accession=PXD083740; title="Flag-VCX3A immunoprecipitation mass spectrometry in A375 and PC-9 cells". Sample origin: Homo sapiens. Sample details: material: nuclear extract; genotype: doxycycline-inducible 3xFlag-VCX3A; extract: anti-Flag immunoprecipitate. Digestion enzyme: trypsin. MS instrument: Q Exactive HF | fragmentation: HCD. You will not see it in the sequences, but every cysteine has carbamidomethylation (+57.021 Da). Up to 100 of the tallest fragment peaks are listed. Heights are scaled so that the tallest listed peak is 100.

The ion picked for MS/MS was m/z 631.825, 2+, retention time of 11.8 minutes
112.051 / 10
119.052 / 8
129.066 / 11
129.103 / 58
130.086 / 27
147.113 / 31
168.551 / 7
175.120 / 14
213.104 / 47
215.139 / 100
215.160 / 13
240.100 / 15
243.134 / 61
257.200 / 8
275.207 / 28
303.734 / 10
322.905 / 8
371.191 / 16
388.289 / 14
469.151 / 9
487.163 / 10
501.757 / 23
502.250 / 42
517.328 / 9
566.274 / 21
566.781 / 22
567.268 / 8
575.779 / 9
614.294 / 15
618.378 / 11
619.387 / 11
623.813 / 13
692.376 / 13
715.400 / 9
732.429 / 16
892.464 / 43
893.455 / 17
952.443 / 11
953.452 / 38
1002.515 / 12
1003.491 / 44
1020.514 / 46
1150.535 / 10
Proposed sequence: LEQCNTELKK
Estimated probability: 0.99
Also possible: none close
Mods: only the fixed ones
Calculated mass: 1261.6336 Da
Intensity explained: 67%
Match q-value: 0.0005
Protein: Structural maintenance of chromosomes protein 3 (SMC3, Q9UQE7)
Protein positions: 969-978
Taxon: Homo sapiens
Precursor neutral mass: 1261.635 Da
Stretches of unproven order: L1-E2
Identified fragments: {"y1-H2O": 129.103, "y1-NH3": 130.086, "y1": 147.113, "a2": 215.139, "b2": 243.134, "y2": 275.207, "b3": 371.191, "y3": 388.289, "y8-H2O++": 501.757, "y8-NH3++": 502.250, "y4": 517.328, "y9-H2O++": 566.274, "y9-H2O++ isotope": 566.781, "y5": 618.378, "y6-NH3": 715.400, "y6": 732.429, "y7": 892.464, "y8-H2O": 1002.515, "y8-NH3": 1003.491, "y8": 1020.514}